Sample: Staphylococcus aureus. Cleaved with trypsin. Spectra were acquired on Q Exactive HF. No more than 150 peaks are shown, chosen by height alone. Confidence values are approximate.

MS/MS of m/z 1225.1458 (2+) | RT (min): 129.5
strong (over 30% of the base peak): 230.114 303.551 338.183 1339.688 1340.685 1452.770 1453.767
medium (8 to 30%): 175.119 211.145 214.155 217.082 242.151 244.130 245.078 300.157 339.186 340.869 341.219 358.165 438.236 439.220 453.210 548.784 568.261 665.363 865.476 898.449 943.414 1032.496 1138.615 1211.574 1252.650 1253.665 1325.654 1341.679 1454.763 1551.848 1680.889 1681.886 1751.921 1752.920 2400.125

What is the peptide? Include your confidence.
QLVDEIAEVLSNSVSTVIVDYR
Assignment confidence: 99%
Runners-up: none

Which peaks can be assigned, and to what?
y1 (175.12), a2 (214.16), DE-CO internal (217.08), b2 (242.15), DE internal (245.08), AEV internal (300.16), y2 (338.18), y2 isotope (339.19), b3 (341.22), DEI internal (358.17), b4-H2O (438.24), b4-NH3 (439.22), y3 (453.21), b5-NH3 (568.26), y5 (665.36), y7 (865.48), b8 (898.45), y10 (1138.62), y11 (1252.65), y12 (1339.69), y12 isotope (1340.69), y12 2nd isotope (1341.68), y13 (1452.77), y13 isotope (1453.77), y13 2nd isotope (1454.76), y14 (1551.85), y15 (1680.89), y15 isotope (1681.89), y16 (1751.92), y16 isotope (1752.92)

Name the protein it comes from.
Large ribosomal subunit protein uL10 (rplJ, P66048), residues 10 to 31.

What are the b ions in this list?
b2, b3 and b8.

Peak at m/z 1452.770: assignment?
At m/z 1452.770 the ion is y13, which denotes the last 13 residues (LSNSVSTVIVDYR), charge 1+.

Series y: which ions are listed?
y1, y2, y3, y5, y7, y10, y11, y12, y13, y14, y15 and y16.